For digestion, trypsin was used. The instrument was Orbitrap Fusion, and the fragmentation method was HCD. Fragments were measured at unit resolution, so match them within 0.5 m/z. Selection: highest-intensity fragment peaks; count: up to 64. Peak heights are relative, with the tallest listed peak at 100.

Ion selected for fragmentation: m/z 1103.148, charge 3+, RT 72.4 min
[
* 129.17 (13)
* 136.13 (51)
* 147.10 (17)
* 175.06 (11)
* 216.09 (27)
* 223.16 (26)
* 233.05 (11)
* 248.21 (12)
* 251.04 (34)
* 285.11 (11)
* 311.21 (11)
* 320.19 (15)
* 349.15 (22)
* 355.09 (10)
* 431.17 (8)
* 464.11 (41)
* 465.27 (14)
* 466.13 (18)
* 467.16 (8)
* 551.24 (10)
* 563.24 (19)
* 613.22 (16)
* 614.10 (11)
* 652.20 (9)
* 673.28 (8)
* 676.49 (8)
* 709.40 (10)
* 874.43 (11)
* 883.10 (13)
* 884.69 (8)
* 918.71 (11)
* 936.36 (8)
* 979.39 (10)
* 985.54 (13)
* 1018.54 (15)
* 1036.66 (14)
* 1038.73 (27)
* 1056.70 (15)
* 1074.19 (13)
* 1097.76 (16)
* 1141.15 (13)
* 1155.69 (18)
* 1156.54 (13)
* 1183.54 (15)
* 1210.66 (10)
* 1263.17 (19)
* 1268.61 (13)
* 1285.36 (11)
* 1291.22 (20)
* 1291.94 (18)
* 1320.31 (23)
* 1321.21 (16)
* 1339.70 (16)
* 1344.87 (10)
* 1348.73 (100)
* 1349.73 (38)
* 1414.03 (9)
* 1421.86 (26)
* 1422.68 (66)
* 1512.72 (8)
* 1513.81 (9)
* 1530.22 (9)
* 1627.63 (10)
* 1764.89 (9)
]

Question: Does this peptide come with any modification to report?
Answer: Nope.

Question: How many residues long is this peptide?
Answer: 29 residues.

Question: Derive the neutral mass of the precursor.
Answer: 3306.422 Da, from (m/z − 1.00728) × 3.

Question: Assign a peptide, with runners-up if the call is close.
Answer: {"YSSQFGGGSQYAYFHDEDETSFQLVDTTK": 0.99}

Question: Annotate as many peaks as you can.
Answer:
immonium Y: 136.13
y1+: 147.10
y3++: 175.06
b2-H2O+: 233.05
y2+: 248.21
b2+: 251.04
y3+: 349.15
y4+: 464.11
y4+ isotope: 465.27
b4+: 466.13
y5+: 563.24
b5+: 613.22
b6-H2O+: 652.20
y15++: 883.10
y11+: 1268.61
y22++: 1291.22
b25-NH3++ or b25-H2O++: 1414.03
y25++: 1421.86
b25++: 1422.68
y13+: 1512.72
y13+ isotope: 1513.81
y14+: 1627.63

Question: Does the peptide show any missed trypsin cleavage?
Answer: Zero missed sites.

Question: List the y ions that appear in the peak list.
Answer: y1, y2, y3, y4, y5, y11, y13, y14, y15, y22 and y25.

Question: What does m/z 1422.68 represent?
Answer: At m/z 1422.68 the ion is b25++, which denotes the first 25 residues (YSSQFGGGSQYAYFHDEDETSFQLV), charge 2+.

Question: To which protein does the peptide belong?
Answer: Eukaryotic translation initiation factor 3 subunit D (eif3d, Q7ZTM9), residues 59 to 87.